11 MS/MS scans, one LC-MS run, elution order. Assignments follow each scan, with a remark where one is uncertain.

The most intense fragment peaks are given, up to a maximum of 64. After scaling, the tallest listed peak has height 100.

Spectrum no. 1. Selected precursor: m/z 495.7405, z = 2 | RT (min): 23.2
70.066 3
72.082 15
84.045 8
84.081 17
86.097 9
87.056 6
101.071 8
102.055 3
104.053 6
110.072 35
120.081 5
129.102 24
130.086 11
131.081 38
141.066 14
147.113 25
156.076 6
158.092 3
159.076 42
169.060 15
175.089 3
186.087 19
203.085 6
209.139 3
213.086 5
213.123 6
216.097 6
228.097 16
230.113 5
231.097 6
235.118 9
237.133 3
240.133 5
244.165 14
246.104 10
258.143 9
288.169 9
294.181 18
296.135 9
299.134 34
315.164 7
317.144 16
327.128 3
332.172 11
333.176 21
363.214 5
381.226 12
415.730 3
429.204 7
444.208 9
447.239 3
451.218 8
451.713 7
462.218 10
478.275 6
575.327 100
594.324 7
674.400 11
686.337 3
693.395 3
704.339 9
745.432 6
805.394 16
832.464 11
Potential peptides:
1. ANTELEE[+57.0215]K (0.75)
Peak annotations: 84.045 is imm(E-H2O) | 84.081 is imm(K-NH3) | 86.097 is imm(L/I) | 87.056 is imm(N) | 102.055 is imm(E) | 129.102 is y1-H2O | 130.086 is y1-NH3 | 147.113 is y1 | 158.092 is a2 | 169.060 is b2-NH3 | 186.087 is b2 | 315.164 is y2-H2O | 333.176 is y2 | 444.208 is y3-H2O | 451.218 is y7-H2O(2+) | 451.713 is y7-NH3(2+) | 462.218 is y3 | 686.337 is y5-H2O | 704.339 is y5 | 805.394 is y6

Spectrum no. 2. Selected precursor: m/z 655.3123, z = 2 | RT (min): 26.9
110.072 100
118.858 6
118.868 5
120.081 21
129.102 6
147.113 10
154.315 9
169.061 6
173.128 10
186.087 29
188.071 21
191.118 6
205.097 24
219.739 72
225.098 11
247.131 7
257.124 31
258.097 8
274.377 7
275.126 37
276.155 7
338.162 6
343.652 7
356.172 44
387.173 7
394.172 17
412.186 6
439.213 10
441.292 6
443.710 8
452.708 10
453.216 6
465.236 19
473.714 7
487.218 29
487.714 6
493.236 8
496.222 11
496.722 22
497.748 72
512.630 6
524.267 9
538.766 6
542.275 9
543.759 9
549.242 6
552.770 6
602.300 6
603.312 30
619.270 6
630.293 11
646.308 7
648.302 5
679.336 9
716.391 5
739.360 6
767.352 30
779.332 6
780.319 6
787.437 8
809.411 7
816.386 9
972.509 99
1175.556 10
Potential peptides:
1. FAHHHHHSLW with an M+1 precursor (0.99)
Peak annotations: 110.072 is imm(H) | 120.081 is imm(F) | 191.118 is a2 | 205.097 is y1 | 338.162 is b3-H2O | 356.172 is b3 | 412.186 is internal HHH | 443.710 is b7-H2O(2+) | 452.708 is b7(2+) | 465.236 is a4 | 487.218 is b8-H2O(2+) | 493.236 is b4 | 496.222 is b8(2+) | 496.722 is b8(2+) isotope | 524.267 is y4-H2O | 542.275 is y4 | 543.759 is b9-H2O(2+) | 549.242 is internal HHHH | 552.770 is b9(2+) | 602.300 is a5 | 630.293 is b5 | 646.308 is p-NH3(2+) | 679.336 is y5 | 739.360 is a6 | 767.352 is b6 | 816.386 is y6

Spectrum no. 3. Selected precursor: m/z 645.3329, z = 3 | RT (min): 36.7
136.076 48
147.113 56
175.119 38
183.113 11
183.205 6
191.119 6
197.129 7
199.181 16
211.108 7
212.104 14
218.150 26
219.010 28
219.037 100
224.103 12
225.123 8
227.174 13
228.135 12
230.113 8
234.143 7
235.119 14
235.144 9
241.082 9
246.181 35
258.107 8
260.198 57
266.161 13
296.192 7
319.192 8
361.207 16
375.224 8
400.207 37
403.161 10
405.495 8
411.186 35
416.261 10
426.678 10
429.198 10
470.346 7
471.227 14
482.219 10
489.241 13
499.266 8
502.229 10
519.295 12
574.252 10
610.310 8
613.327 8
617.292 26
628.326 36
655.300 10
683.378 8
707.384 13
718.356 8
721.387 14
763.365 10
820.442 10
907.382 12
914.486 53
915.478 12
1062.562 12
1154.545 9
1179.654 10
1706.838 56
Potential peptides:
1. QEYVPHHKPVVEDDIK with an M+1 precursor (0.99)
Peak annotations: 136.076 is imm(Y) | 147.113 is y1 | 230.113 is a2 | 241.082 is b2-NH3 | 258.107 is b2 | 260.198 is y2 | 375.224 is y3 | 400.207 is y7-H2O(2+) | 403.161 is b3-H2O | 502.229 is b4-H2O | 617.292 is b5 | 707.384 is y12(2+) | 718.356 is y6 | 914.486 is y8 | 1179.654 is y10

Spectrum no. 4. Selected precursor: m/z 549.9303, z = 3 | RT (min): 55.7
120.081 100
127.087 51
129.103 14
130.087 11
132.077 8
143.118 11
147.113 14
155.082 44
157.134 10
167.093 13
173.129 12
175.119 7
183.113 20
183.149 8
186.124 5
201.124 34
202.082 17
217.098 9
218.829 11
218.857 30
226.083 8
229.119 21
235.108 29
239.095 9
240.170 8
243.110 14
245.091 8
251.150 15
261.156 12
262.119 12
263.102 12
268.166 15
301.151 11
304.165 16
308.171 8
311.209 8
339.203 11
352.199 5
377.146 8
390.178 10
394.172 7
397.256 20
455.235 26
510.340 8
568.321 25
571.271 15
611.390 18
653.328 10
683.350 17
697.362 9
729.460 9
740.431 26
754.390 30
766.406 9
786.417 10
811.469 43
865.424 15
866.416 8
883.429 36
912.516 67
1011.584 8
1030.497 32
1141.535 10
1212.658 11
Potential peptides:
1. IDFNQFEADIH[+57.0215]NK (0.75)
Peak annotations: 120.081 is imm(F) | 129.103 is y1-H2O | 130.087 is y1-NH3 | 147.113 is y1 | 201.124 is a2 | 229.119 is b2 | 261.156 is y2 | 377.146 is internal DFN | 390.178 is internal FNQ | 455.235 is y3 | 568.321 is y4 | 571.271 is y9-NH3(2+) | 683.350 is y5 | 754.390 is y6 | 865.424 is y7-H2O | 883.429 is y7 | 1030.497 is y8 | 1141.535 is y9-NH3

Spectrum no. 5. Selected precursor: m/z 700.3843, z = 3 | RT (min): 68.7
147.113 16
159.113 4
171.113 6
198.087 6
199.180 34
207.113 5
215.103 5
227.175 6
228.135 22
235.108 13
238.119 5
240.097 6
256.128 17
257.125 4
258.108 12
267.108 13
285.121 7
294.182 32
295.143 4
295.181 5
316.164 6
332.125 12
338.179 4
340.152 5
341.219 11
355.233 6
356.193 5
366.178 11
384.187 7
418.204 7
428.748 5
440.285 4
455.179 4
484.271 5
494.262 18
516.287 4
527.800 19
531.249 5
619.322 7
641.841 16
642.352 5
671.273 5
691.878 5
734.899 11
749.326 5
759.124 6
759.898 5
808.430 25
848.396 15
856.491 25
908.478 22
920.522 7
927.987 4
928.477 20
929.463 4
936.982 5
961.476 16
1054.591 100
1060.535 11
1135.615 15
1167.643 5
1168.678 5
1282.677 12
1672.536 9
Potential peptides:
1. LLQEVDSFIPTPVRELDK (0.85)
Mass error: +0.0 ppm
Peak annotations: 147.113 is y1 | 199.180 is a2 | 227.175 is b2 | 355.233 is b3 | 428.748 is y7(2+) | 484.271 is b4 | 527.800 is y9(2+) | 642.352 is y5-H2O | 808.430 is y14(2+) | 856.491 is y7 | 927.987 is y16-H2O(2+) | 928.477 is y16-NH3(2+) | 936.982 is y16(2+) | 1054.591 is y9

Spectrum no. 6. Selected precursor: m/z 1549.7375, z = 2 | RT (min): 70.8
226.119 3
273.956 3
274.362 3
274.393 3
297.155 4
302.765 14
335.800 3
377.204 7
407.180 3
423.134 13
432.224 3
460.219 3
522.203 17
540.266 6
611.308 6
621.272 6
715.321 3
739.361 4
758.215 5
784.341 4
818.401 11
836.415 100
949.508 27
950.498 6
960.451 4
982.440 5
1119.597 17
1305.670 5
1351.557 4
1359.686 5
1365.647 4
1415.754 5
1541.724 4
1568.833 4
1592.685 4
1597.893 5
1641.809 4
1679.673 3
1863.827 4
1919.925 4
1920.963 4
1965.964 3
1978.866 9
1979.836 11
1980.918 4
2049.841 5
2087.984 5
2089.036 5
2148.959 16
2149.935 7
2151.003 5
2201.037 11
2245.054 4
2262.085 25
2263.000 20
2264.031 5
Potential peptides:
1. DC[+57.0215]FVVYIGSHGDNGASIADAVLPGAAYTEK with an M+1 precursor (0.99)
Peak annotations: 226.119 is internal PGA | 297.155 is internal PGAA | 377.204 is y3 | 423.134 is b3 | 460.219 is internal PGAAY | 522.203 is b4 | 540.266 is y4 | 611.308 is y5 | 621.272 is b5 | 739.361 is y7 | 784.341 is b6 | 818.401 is y8-H2O | 836.415 is y8 | 949.508 is y9 | 1119.597 is y11 | 1305.670 is y13 | 1592.685 is b15 | 1863.827 is b18 | 1919.925 is y20 | 1978.866 is b19 | 2148.959 is b21 | 2201.037 is y23 | 2245.054 is b22-NH3 | 2262.085 is b22

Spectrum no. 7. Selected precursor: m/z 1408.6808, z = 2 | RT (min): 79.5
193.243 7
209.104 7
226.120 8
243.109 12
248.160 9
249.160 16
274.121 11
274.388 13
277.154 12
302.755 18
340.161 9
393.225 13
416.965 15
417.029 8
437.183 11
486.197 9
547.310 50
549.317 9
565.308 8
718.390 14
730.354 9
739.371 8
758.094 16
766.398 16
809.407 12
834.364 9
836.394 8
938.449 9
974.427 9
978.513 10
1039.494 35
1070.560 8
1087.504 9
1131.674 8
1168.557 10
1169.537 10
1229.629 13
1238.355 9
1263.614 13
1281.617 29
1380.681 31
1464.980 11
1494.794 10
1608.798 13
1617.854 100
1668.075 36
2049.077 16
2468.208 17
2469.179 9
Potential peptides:
1. YIAPAGN[+0.9840]YNLEDIVLETEFDGEITK with an M+1 precursor (0.70)
2. YIAPAGNYN[+0.9840]LEDIVLETEFDGEITK with an M+1 precursor (0.20)
Peak annotations under the best match: 226.120 is internal PAG | 248.160 is y2 | 249.160 is a2 | 277.154 is b2 | 547.310 is y5 | 809.407 is y7 | 834.364 is b8-NH3 | 938.449 is y8 | 1039.494 is y9 | 1263.614 is y11-H2O | 1281.617 is y11 | 1380.681 is y12 | 1608.798 is y14 | 2468.208 is y22

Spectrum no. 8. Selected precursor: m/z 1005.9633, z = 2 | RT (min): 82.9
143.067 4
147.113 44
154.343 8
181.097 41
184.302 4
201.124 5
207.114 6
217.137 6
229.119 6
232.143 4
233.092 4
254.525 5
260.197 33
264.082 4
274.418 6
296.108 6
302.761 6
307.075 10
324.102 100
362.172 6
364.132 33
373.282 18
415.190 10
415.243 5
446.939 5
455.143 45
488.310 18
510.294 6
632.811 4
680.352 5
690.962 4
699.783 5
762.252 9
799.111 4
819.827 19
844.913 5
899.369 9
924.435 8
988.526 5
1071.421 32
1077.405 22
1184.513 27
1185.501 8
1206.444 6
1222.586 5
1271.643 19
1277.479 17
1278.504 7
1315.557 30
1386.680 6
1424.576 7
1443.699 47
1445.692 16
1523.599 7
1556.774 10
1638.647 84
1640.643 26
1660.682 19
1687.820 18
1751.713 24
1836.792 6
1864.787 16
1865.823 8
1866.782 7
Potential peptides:
1. YC[+57.0215]MIGDSLDEAFVDLIK and a sodium ion in place of a proton (+21.982 Da), position not fixed by the fragments (0.90)
Peak annotations: 147.113 is y1 | 201.124 is internal SL | 229.119 is internal LD | 260.197 is y2 | 296.108 is a2 | 324.102 is b2 | 362.172 is internal FVD | 373.282 is y3 | 455.143 is b3 | 488.310 is y4 | 762.252 is b6 | 924.435 is y16(2+) | 1077.405 is b9 | 1206.444 is b10 | 1277.479 is b11 | 1386.680 is y12 | 1443.699 is y13 | 1523.599 is b13 | 1556.774 is y14 | 1638.647 is b14 | 1687.820 is y15 | 1751.713 is b15 | 1864.787 is b16

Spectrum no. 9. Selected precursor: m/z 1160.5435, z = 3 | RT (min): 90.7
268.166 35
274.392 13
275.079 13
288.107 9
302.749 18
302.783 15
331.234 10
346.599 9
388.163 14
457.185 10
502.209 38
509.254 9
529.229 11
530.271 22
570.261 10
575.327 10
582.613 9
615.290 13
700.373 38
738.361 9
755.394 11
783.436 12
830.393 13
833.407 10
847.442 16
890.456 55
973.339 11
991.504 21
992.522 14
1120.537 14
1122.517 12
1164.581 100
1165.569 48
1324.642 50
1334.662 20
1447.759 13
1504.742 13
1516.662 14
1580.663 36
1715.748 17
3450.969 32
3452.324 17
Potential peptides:
1. INC[+57.0215]NIC[+57.0215]DQILEGLELIDDEC[+57.0215]DVFGIHM[+15.9949]VK with an M+1 precursor (0.90)
Peak annotations: 388.163 is b3 | 502.209 is b4 | 530.271 is y4 | 615.290 is b5 | 700.373 is y6 | 847.442 is y7 | 1516.662 is y13-CH4SO | 1580.663 is y13

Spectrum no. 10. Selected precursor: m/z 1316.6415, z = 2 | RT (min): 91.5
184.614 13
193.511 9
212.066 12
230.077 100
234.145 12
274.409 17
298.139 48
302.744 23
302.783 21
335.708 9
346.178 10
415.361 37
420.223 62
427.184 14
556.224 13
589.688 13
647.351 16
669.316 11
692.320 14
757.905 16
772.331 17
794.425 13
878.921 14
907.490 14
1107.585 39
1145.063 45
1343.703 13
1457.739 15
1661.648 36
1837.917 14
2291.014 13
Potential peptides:
1. DNIPEAEELYNHVAEIFNIWSK with an M+1 precursor (0.90)
Peak annotations: 212.066 is b2-H2O | 230.077 is b2 | 234.145 is y2 | 298.139 is internal PEA | 420.223 is y3 | 427.184 is internal PEAE | 556.224 is internal PEAEE | 647.351 is y5 | 794.425 is y6 | 907.490 is y7 | 1107.585 is y9 | 1145.063 is y19(2+) | 1343.703 is y11 | 1457.739 is y12

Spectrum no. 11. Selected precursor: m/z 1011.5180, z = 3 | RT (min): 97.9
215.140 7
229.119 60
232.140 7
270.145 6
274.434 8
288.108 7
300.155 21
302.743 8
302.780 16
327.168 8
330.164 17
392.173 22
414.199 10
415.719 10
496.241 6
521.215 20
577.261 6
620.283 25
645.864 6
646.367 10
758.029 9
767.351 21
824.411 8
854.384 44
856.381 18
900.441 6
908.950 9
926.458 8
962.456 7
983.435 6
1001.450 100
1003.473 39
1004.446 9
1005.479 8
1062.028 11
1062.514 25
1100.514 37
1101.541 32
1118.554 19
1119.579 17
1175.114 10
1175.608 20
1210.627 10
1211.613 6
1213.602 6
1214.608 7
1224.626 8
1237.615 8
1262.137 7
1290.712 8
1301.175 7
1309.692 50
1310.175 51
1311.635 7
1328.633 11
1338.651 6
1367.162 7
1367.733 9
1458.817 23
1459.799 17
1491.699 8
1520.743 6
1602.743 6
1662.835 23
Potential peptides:
1. DLANPTALLLSAVMMLRHMELNTYADK with an M+1 precursor (0.90)
Peak annotations: 229.119 is b2 | 270.145 is internal PTA | 300.155 is b3 | 414.199 is b4 | 496.241 is y4 | 824.411 is y7 | 926.458 is y15(2+) | 1005.479 is y17(2+) | 1062.028 is y18(2+) | 1118.554 is y19(2+) | 1175.114 is y20(2+) | 1175.608 is y20(2+) isotope | 1210.627 is y21(2+) | 1301.175 is y23-NH3(2+) | 1309.692 is y23(2+)

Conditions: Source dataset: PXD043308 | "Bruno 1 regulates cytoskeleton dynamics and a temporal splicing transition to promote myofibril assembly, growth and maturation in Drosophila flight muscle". This one is from Drosophila melanogaster. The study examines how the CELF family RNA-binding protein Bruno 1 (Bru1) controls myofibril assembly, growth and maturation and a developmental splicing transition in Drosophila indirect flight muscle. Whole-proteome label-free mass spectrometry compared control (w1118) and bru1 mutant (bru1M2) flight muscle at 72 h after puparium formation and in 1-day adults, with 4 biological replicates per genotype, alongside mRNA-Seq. Sample details: material: flight muscle. Protease used: trypsin. Setup: Q Exactive HF, HCD.